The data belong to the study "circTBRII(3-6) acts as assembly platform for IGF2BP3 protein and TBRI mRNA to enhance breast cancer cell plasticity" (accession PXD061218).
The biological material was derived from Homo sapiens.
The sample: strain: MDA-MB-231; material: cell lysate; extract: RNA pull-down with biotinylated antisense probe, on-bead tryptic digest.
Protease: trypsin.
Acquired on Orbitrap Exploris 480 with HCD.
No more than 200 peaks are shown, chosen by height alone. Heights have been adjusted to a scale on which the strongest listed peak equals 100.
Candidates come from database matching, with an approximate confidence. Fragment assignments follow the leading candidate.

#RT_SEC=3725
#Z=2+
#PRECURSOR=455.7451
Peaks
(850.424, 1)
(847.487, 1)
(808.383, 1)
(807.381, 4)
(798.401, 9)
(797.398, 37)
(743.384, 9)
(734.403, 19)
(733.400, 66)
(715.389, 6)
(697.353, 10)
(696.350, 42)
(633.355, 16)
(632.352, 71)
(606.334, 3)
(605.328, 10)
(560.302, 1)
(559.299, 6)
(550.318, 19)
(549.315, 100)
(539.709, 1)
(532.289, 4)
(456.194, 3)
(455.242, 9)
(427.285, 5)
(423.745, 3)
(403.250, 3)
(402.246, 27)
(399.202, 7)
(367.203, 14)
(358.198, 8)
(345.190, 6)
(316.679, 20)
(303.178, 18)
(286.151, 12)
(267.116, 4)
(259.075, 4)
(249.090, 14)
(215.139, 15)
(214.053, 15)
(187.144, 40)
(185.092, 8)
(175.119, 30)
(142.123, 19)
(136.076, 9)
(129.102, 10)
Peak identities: y(1) (175.119); y(2) (303.178); y(3) (402.246); y(4) (549.315); y(5) (696.350); y(6) (797.398); y(6) 2+ (399.202); b(2) (215.139); y(2)-NH3 (286.151); y(4)-NH3 (532.289); y(5)-CH4SO (632.352); y(6)-CH4SO (733.400); y(6)-CH4SO 2+ (367.203); a(2) (187.144); prec-CH4SO 2+ (423.745); int. TM[Oxidation] (249.090); y(3) 13C (403.250); y(4) 13C (550.318); y(5)-CH4SO 13C (633.355); y(5) 13C (697.353); y(6)-CH4SO 13C (734.403); y(6) 13C (798.401)
Proposed sequence: ITM[Oxidation]FVQR
Confidence: 99%
Competing matches: none close
Modified residues: oxidation on M3 | Elemental formula: C40H67N11O11S | Calculated mass: 909.4742 Da | Mass error: +1.6 ppm | Explained intensity: 78% | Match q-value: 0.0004 | Source protein: X-ray repair cross-complementing protein 5 (XRCC5, P13010) | Position in protein: 38-44 | Precursor neutral mass: 909.476 Da | Specificity: one end was not made by the enzyme